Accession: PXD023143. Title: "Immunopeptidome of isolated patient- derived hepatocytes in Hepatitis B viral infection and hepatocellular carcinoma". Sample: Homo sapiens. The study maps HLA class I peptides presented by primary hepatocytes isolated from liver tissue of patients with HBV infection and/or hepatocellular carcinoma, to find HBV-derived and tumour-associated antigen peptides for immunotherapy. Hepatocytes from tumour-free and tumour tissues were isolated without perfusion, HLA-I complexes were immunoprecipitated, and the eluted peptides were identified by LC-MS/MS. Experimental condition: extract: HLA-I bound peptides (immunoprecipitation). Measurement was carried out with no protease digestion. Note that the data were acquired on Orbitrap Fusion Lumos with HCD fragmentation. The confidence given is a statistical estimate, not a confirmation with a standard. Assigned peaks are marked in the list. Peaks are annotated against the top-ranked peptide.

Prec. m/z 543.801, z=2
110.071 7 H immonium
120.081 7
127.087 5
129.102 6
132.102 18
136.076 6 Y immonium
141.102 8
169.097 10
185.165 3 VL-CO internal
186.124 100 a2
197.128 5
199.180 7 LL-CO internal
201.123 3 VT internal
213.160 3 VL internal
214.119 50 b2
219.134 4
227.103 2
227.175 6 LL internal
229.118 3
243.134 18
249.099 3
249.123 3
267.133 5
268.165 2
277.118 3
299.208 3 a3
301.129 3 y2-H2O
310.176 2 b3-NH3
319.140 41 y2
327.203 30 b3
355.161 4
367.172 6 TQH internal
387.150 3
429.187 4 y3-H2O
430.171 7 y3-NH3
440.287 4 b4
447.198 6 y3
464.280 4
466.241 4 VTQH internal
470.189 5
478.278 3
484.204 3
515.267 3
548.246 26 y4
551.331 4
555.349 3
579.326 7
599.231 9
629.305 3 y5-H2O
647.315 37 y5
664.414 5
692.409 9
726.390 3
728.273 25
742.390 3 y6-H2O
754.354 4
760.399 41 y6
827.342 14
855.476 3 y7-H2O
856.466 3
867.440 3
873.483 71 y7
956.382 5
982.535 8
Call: NVLLVTQHY [99%]
Modified residues: none
Intensity explained: 68%
Backbone bonds with an ion: 6 of 8
Protein match: Tyrosine-protein kinase SYK (SYK, P43405)
Residues: 499-507
Likely interfering peptide: DPEQEEVEL [z=2] - y1 132.102, b4 470.189, b5 599.231, b6 728.273, b7 827.342, b8 956.382